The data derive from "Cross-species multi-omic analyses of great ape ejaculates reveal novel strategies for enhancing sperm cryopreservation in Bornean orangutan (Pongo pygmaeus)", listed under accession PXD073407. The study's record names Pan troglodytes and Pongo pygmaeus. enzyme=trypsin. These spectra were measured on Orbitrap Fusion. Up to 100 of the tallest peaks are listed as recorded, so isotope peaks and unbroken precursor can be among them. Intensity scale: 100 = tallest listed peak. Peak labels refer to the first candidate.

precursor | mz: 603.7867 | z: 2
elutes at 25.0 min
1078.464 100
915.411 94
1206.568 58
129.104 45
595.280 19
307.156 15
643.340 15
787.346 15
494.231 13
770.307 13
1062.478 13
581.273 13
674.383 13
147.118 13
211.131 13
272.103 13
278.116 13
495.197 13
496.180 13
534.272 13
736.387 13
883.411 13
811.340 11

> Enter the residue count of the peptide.
9 residues in total.

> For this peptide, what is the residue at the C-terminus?
The residue is lysine (K).

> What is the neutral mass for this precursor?
The neutral mass is 1205.559 Da, from (m/z − 1.00728) × 2.

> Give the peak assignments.
534.272 [y4], 915.411 [y7 +SYM], 1078.464 [y8 +Y], 787.346 [b6], 129.104 [y1-H2O], 811.340 [y6-NH3], 770.307 [b6-NH3], 883.411 [b7-NH3], 595.280 [precursor-NH3++], 1206.568 [precursor]

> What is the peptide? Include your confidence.
KYSYMNIC(cam)K (0.99)